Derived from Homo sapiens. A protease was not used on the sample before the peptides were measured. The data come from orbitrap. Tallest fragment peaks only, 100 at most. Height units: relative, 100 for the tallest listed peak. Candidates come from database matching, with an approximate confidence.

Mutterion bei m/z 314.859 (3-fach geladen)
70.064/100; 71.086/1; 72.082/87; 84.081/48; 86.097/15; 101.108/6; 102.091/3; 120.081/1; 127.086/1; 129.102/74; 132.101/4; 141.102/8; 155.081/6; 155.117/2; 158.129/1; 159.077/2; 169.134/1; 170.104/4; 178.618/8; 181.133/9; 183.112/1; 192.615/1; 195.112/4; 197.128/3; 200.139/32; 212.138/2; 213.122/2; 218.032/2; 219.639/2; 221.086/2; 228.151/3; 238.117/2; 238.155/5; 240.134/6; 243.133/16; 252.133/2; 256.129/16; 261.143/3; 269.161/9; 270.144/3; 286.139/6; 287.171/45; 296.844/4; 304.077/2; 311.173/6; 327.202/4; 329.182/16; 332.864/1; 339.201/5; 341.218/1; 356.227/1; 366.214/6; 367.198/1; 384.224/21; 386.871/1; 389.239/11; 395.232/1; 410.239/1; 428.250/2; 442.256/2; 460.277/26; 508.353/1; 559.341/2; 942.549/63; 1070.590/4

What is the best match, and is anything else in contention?
KTGPVAKEL
Probability correct: 0.99

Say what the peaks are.
132.101,y1
261.143,y2
389.239,y3
460.277,y4
559.341,y5
287.171,b3
384.224,b4
192.615,b4 2+
243.133,y2-H2O
212.138,b2-H2O
213.122,b2-NH3
269.161,b3-H2O
270.144,b3-NH3
366.214,b4-H2O
367.198,b4-NH3
101.108,a1
356.227,a4
127.086,int(GP-CO)
155.081,int(GP)
159.077,int(TG)
169.134,int(PV-CO)
197.128,int(PV)
200.139,int(AK)
238.117,int(TGP-H2O)
256.129,int(TGP)
311.173,int(AKE-H2O)
329.182,int(AKE)
428.250,int(VAKE)
70.064,immonium P
72.082,immonium V
84.081,immonium K-NH3
86.097,immonium L/I